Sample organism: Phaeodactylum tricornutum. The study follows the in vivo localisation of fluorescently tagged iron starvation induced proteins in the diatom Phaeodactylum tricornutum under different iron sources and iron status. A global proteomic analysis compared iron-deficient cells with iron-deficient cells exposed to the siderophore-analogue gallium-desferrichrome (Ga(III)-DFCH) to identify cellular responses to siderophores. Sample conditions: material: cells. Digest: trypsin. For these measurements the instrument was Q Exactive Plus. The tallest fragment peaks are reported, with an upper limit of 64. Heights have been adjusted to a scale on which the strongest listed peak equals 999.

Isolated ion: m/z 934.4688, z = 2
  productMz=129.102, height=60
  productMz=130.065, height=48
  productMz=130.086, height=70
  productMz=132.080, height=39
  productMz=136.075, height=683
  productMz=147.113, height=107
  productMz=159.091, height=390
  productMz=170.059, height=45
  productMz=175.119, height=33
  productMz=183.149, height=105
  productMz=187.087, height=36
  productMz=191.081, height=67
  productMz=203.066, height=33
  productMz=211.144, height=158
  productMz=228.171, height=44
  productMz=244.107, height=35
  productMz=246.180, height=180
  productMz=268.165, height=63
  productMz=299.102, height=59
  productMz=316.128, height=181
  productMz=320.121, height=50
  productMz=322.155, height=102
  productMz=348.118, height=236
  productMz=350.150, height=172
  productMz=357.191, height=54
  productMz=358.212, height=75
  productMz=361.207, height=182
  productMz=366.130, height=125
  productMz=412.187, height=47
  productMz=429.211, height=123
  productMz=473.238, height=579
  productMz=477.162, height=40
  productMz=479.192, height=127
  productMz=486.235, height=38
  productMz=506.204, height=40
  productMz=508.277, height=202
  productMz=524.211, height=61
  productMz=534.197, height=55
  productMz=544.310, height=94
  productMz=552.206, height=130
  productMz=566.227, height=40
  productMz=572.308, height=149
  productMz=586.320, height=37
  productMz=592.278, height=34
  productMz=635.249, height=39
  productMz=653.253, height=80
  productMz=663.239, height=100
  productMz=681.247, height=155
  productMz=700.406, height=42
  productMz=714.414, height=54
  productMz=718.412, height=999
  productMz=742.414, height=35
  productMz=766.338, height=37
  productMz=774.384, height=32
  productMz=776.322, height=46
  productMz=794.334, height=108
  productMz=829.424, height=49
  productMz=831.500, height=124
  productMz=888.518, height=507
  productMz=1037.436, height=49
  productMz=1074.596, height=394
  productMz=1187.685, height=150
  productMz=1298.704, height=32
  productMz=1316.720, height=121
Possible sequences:
1. N(+0.98)SYWELWGLPLFDVK - confident
Modified residues: deamidation on N1; Formula: C92H126N18O24; Calculated monoisotopic mass: 1866.9192 Da; Intensity explained: 90%; Protein: Multifunctional fusion protein (rbcS, A0T0E2); Residues: 45-59; Taxon: Phaeodactylum tricornutum
Explained peaks:
  productMz=129.102, height=60, label=y1-18
  productMz=130.065, height=48, label=n/a
  productMz=130.086, height=70, label=y1-17
  productMz=132.080, height=39, label=n/a
  productMz=136.075, height=683, label=Y immonium
  productMz=147.113, height=107, label=y1
  productMz=159.091, height=390, label=W immonium
  productMz=170.059, height=45, label=n/a
  productMz=175.119, height=33, label=n/a
  productMz=183.149, height=105, label=int LP-28
  productMz=187.087, height=36, label=n/a
  productMz=191.081, height=67, label=n/a
  productMz=203.066, height=33, label=b2
  productMz=211.144, height=158, label=int LP
  productMz=228.171, height=44, label=y2-18
  productMz=244.107, height=35, label=int WG
  productMz=246.180, height=180, label=y2
  productMz=268.165, height=63, label=int GLP
  productMz=299.102, height=59, label=n/a
  productMz=316.128, height=181, label=int WE
  productMz=320.121, height=50, label=n/a
  productMz=322.155, height=102, label=int YW-28
  productMz=348.118, height=236, label=b3-18
  productMz=350.150, height=172, label=int YW
  productMz=357.191, height=54, label=int LWG
  productMz=358.212, height=75, label=int PLF
  productMz=361.207, height=182, label=y3
  productMz=366.130, height=125, label=b3
  productMz=412.187, height=47, label=n/a
  productMz=429.211, height=123, label=int WEL
  productMz=473.238, height=579, label=int PLFD
  productMz=477.162, height=40, label=n/a
  productMz=479.192, height=127, label=int YWE
  productMz=486.235, height=38, label=int ELWG
  productMz=506.204, height=40, label=n/a
  productMz=508.277, height=202, label=y4
  productMz=524.211, height=61, label=a4
  productMz=534.197, height=55, label=b4-18
  productMz=544.310, height=94, label=n/a
  productMz=552.206, height=130, label=b4
  productMz=566.227, height=40, label=int SYWE
  productMz=572.308, height=149, label=int PLFDV
  productMz=586.320, height=37, label=n/a
  productMz=592.278, height=34, label=int YWEL
  productMz=635.249, height=39, label=n/a
  productMz=653.253, height=80, label=a5
  productMz=663.239, height=100, label=b5-18
  productMz=681.247, height=155, label=b5
  productMz=700.406, height=42, label=y6-18
  productMz=714.414, height=54, label=n/a
  productMz=718.412, height=999, label=y6
  productMz=742.414, height=35, label=n/a
  productMz=766.338, height=37, label=a6
  productMz=774.384, height=32, label=n/a
  productMz=776.322, height=46, label=b6-18
  productMz=794.334, height=108, label=b6
  productMz=829.424, height=49, label=n/a
  productMz=831.500, height=124, label=y7
  productMz=888.518, height=507, label=y8
  productMz=1037.436, height=49, label=b8
  productMz=1074.596, height=394, label=y9
  productMz=1187.685, height=150, label=y10
  productMz=1298.704, height=32, label=y11-18
  productMz=1316.720, height=121, label=y11